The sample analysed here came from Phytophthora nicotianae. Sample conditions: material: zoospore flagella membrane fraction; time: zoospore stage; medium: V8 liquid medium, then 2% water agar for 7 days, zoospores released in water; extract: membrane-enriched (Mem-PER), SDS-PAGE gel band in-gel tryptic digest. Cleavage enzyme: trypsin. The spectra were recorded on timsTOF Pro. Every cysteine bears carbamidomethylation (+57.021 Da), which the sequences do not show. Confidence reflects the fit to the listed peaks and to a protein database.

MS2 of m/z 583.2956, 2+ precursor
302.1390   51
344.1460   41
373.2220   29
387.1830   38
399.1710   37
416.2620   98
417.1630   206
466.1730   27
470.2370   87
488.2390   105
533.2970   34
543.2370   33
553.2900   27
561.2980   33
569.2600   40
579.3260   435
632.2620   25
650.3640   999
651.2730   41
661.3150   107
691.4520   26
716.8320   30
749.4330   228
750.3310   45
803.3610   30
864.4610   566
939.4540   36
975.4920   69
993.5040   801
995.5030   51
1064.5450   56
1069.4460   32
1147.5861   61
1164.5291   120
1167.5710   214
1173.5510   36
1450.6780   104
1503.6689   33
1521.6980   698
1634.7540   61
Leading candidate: TAEDVAYAVAR (confident)
Mods: none
Theoretical neutral mass: 1164.5775 Da
Error: -0.7 ppm
Intensity explained: 63%
Cleavages seen: 7 of 10
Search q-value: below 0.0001
Ions assigned:
- y4, 416.2620
- y5, 579.3260
- y6, 650.3640
- y7, 749.4330
- y8, 864.4610
- y9, 993.5040
- y10, 1064.5450
- b3, 302.1390
- b4, 417.1630
- b7, 750.3310
- y9-H2O, 975.4920
- b6-H2O, 569.2600
- b8-H2O, 803.3610
- int. EDV, 344.1460